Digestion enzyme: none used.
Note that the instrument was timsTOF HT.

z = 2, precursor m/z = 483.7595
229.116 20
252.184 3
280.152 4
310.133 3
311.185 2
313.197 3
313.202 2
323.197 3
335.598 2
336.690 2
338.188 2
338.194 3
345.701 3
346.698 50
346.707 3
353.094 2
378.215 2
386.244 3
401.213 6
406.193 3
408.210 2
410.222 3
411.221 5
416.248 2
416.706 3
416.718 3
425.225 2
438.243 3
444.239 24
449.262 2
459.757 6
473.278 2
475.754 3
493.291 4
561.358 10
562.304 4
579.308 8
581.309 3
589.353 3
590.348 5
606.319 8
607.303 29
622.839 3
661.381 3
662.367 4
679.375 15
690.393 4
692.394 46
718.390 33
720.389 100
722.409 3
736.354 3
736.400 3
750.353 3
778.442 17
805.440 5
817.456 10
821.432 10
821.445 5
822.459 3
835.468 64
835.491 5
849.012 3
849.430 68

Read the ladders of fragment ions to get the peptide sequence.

A neutral mass of 965.504 Da follows from the precursor at m/z 483.7595 with charge 2+.

y series read C-terminus first; origin at water plus a proton (19.018):
y ion 679.375: +660.357 = a gap (residues unknown)
y ion 778.442: +99.067 = V
y ion 835.468: +57.026 = G
Subtracting the last y ion from MH+: 131.04 = M

In the b series, reading runs from the N-terminus and begins at a proton (1.007):
b ion 444.239: +443.232 = a gap (residues unknown)
b ion 607.303: +163.064 = Y
b ion 720.389: +113.086 = L/I
b ion 849.430: +129.041 = E
Step from the final b ion to the whole peptide (MH+ - H2O): 99.07 = V

Joining the ladders at b 444.239 and y 679.375: 156.10 = R

The peptide matched here is MGVRYIEV; its mass is calculated as 965.500 Da. The steps do not tell L from I, so the letters chosen there are not shown by the ladders.

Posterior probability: 99%
Fragment ions: {"679.375": "y5", "778.442": "y6", "835.468": "y7", "444.239": "b4", "607.303": "b5", "720.389": "b6", "849.430": "b7", "229.116": "y2-H2O", "817.456": "y7-H2O", "416.706": "b7-NH3++", "416.248": "a4", "579.308": "a5", "692.394": "a6", "821.432": "a7", "313.197": "internal GVR"}